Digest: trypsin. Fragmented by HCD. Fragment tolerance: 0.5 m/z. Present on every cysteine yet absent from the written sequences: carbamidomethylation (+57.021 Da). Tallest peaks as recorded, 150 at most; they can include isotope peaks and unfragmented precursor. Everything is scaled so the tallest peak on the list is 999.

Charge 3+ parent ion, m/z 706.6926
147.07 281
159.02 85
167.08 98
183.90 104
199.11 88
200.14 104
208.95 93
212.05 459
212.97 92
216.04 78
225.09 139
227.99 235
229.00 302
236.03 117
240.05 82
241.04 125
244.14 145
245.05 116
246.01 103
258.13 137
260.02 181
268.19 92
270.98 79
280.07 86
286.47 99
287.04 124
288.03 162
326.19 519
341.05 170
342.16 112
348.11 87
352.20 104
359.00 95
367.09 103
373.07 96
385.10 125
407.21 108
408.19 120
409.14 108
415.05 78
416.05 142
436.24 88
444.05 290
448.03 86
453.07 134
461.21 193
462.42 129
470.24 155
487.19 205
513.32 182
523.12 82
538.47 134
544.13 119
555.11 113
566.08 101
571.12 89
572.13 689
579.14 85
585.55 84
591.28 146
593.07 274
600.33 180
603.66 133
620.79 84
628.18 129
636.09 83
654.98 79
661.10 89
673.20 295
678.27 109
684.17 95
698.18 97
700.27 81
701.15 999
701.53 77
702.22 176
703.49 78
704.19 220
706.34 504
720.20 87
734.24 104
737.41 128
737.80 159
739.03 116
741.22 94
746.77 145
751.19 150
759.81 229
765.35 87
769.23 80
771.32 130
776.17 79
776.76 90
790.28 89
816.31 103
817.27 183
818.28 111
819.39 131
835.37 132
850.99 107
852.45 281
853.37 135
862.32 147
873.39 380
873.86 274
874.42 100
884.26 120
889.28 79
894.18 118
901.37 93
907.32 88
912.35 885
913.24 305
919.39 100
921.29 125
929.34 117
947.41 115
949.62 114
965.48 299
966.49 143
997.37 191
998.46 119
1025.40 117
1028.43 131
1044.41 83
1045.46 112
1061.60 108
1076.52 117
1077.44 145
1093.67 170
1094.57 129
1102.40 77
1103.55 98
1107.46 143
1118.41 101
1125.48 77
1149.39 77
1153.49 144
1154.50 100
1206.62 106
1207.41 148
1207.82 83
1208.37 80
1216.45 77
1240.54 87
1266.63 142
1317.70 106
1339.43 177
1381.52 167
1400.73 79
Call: M[+15.9949]D[-18.0106]AQQEPNIQLDHLNLLK (fairly confident, 85%)
Modified residues: oxidation on M1 and dehydration on D2 | Formula: C91H148N26O30S | Precursor error: -0.7 ppm | Share of listed intensity explained: 32% | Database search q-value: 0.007 | Precursor neutral mass: 2117.056 Da
Peak assignments: y1 at 147.07; y2 at 260.02; a3 at 288.03; b4 at 444.05; y4-NH3 at 470.24; y4 at 487.19; b9^2 at 513.32; b5-NH3 at 555.11; b5 at 572.13; y5 at 600.33; b6-NH3 at 684.17; b6 at 701.15; y6 at 737.41; b13^2 at 759.81; b14^2 at 816.31; y7-NH3 at 835.37; y7 at 852.45; y7 13C at 853.37; b15^2 at 873.39; b8 at 912.35; b8 13C at 913.24; y8 at 965.48; y8 13C at 966.49; b9 at 1025.40; b10 at 1153.49; b10 13C at 1154.50; y10 at 1206.62; b12 at 1381.52; y12-NH3 at 1400.73